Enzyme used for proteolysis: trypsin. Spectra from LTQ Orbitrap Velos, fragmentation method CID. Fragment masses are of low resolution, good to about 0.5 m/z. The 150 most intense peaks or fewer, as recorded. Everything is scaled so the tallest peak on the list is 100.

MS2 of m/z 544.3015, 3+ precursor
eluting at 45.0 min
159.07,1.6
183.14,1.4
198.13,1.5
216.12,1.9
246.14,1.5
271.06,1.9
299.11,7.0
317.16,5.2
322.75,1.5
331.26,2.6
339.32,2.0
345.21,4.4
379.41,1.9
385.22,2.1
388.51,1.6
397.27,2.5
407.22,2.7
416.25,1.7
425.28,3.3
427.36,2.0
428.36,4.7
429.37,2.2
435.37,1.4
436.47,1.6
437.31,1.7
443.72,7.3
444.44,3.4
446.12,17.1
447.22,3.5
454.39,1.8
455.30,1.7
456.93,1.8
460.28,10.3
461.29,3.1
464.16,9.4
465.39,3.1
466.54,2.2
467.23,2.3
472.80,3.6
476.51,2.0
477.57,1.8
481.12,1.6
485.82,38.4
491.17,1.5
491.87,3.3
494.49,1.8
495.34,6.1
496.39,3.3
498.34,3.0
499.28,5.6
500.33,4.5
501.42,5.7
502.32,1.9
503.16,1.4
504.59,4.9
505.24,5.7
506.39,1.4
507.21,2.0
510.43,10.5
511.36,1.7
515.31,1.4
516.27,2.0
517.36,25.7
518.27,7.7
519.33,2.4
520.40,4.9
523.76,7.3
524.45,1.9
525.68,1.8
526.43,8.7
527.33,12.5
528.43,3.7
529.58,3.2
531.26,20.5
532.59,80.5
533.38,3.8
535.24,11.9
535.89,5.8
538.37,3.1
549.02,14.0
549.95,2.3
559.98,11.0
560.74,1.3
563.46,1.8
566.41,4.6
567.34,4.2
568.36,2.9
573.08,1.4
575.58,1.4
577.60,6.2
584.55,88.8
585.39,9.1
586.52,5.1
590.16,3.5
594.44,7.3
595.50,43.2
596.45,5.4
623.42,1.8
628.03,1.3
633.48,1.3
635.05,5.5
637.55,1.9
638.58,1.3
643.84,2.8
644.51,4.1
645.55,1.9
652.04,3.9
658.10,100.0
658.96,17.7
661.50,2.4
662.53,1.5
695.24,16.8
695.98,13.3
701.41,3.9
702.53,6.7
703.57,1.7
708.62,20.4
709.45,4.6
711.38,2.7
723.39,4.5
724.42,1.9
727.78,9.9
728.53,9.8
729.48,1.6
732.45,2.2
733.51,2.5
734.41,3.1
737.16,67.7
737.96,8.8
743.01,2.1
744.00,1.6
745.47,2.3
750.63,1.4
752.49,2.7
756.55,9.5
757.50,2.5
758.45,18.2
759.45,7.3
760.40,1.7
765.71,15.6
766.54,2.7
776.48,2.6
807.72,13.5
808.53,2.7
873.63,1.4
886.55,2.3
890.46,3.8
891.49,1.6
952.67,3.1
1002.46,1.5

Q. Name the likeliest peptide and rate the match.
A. {"TGGTFAPLKGGLADVAR": "99%"}

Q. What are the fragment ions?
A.
mz,ion
345.21,y3
460.28,y4
531.26,y5
701.41,y7
758.45,y8
886.55,y9
549.02,y11 2+
584.55,y12 2+
658.10,y13 2+
708.62,y14 2+
737.16,y15 2+
765.71,y16 2+
317.16,b4
464.16,b5
535.24,b6
745.47,b8
756.55,y16-H2O 2+
446.12,b5-H2O
517.36,b6-H2O
447.22,b5-H2O isotope
461.29,y4 isotope
518.27,b6-H2O isotope
759.45,y8 isotope

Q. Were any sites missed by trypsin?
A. 1, on the C-terminal side of K9.

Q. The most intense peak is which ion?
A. What appears at m/z 658.10 is y13 2+, namely the last 13 residues (FAPLKGGLADVAR), charge 2+.